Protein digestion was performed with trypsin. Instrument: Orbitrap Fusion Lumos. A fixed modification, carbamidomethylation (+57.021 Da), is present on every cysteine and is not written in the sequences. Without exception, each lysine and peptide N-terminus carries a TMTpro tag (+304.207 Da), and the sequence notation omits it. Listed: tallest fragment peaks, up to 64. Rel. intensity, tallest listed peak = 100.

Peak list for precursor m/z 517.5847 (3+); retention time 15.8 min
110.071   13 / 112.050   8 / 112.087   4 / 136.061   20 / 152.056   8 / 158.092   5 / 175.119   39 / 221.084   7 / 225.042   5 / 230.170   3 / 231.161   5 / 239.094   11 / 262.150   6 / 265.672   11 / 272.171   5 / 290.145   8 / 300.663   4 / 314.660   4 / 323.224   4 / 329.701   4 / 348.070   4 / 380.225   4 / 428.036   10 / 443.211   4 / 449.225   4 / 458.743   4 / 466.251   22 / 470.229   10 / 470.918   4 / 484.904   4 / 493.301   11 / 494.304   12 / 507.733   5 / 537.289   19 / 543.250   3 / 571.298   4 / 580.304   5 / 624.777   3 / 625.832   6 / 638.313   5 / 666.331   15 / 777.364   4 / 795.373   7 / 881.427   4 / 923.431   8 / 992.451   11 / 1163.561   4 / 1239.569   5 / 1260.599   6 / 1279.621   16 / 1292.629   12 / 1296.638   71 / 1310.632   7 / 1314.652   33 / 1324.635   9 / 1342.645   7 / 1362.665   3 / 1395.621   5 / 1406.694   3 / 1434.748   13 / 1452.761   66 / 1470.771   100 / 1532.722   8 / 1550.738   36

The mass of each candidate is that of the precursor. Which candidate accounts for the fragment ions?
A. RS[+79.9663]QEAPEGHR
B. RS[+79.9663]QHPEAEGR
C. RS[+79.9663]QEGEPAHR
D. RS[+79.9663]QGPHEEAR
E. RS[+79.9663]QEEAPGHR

E, i.e. RS[+79.9663]QEEAPGHR. b and y ions matched: 8 for A, 5 for B, 8 for C, 5 for D and 12 for E.

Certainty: 99%
Peak assignments: H immonium = 110.071, R-NH3 immonium = 112.087, y1-NH3 = 158.092, y1 = 175.119, b1^2+ = 231.161, b2-H3PO4^2+ = 265.672, b2^2+ = 314.660, b3-H3PO4^2+ = 329.701, b4^2+ = 443.211, y4-NH3 = 449.225, b5-H3PO4^2+ = 458.743, y4 = 466.251, b5^2+ = 507.733, y5 = 537.289, b6^2+ = 543.250, b8-H3PO4^2+ = 571.298, y6 = 666.331, y7-H2O = 777.364, y7 = 795.373, y8 = 923.431, y9-H3PO4 = 992.451, b8 = 1239.569, precursor = 1550.738